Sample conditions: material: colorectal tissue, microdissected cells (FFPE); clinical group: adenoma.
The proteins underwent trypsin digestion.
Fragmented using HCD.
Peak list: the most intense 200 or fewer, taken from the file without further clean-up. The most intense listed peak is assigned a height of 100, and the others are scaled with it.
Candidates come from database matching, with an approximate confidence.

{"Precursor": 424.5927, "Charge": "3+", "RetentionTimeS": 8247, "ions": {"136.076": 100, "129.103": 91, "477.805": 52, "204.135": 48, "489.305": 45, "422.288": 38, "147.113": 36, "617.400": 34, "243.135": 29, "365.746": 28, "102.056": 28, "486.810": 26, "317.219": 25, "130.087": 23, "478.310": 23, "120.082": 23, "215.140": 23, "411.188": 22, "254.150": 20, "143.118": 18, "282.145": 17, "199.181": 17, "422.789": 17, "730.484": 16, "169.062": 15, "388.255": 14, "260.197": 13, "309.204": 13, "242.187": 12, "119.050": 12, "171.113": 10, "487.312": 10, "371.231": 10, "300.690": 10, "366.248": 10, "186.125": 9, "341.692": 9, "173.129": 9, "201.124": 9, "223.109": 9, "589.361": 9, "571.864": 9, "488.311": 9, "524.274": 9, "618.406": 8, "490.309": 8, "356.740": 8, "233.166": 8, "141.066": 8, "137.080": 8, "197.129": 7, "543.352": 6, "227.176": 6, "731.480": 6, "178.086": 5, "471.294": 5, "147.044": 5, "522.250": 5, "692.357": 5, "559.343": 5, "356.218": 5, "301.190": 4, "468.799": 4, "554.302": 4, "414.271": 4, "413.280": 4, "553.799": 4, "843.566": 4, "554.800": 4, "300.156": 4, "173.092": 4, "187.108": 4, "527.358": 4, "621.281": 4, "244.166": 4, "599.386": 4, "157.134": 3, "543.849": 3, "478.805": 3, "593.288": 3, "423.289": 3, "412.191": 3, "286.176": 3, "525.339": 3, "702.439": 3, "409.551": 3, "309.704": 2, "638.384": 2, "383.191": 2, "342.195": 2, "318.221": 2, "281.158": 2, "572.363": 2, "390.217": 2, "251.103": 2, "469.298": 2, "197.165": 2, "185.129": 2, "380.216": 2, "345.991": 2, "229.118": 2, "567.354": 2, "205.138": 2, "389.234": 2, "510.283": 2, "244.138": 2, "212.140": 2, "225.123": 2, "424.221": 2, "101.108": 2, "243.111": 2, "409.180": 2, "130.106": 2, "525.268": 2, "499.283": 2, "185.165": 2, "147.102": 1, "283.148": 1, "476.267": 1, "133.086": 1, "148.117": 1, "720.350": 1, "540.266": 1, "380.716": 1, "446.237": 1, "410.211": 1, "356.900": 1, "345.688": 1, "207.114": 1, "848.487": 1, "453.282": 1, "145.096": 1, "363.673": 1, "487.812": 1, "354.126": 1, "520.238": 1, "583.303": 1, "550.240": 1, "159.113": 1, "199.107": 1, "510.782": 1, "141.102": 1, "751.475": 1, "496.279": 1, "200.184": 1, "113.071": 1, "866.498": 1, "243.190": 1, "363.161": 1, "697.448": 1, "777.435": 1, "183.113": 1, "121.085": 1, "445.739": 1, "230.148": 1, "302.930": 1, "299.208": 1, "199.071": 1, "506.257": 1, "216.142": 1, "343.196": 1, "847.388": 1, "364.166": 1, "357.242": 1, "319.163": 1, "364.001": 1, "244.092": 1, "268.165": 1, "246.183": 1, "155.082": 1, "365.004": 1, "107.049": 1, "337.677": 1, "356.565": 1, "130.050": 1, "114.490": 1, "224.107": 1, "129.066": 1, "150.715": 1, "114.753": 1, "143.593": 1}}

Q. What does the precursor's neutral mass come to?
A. 1270.756 Da, which is the difference m/z − 1.00728 multiplied by 3.

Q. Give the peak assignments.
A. 147.113 y1 +K | 204.135 y2 +G | 317.219 y3 +I | 159.113 y3 2+ | 388.255 y4 +A | 489.305 y5 +T | 617.400 y6 +K | 309.204 y6 2+ | 730.484 y7 +L | 365.746 y7 2+ | 843.566 y8 +L | 422.288 y8 2+ | 486.810 y9 2+ +E | 543.352 y10 2+ +L | 571.864 y11 2+ +G | 300.156 b3 +EGL | 129.103 y1-H2O | 130.087 y1-NH3 | 186.125 y2-H2O | 187.108 y2-NH3 | 299.208 y3-H2O | 371.231 y4-NH3 | 471.294 y5-H2O | 599.386 y6-H2O | 300.690 y6-NH3 2+ | 356.740 y7-H2O 2+ | 413.280 y8-H2O 2+ | 477.805 y9-H2O 2+ | 169.062 b2-H2O | 282.145 b3-H2O | 411.188 b4-H2O | 524.274 b5-H2O | 866.498 b8-H2O | 102.056 a1 | 143.118 int. GL-CO | 145.096 int. TA-CO | 155.082 int. TA-H2O | 157.134 int. AI-CO | 171.113 int. GL | 173.092 int. TA | 185.129 int. AI | 199.181 int. LL-CO | 215.140 int. LE-CO | 225.123 int. LE-H2O | 227.176 int. LL | 242.187 int. LK | 243.135 int. LE | 268.165 int. TAI-H2O | 286.176 int. TAI | 301.190 int. KTA | 343.196 int. TAIG | 356.218 int. LEL | 414.271 int. LKTA | 101.108 immonium K | 130.106 y1-H2O iso1 | 148.117 y1 iso1 | 200.184 int. LL-CO iso1 | 205.138 y2 iso1 | 216.142 int. LE-CO iso1 | 243.190 int. LK iso1 | 244.138 int. LE iso1 | 283.148 b3-H2O iso1 | 309.704 y6 2+ iso1 | 318.221 y3 iso1 | 357.242 y7-H2O 2+ iso1 | 366.248 y7 2+ iso1 | 412.191 b4-H2O iso1 | 422.789 y8 2+ iso1 | 423.289 y8 2+ iso2 | 478.310 y9-H2O 2+ iso1 | 487.312 y9 2+ iso1 | 487.812 y9 2+ iso2 | 490.309 y5 iso1 | 543.849 y10 2+ iso1 | 572.363 y11 2+ iso1 | 618.406 y6 iso1

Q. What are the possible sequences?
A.
#1 EGLELLKTAIGK: confident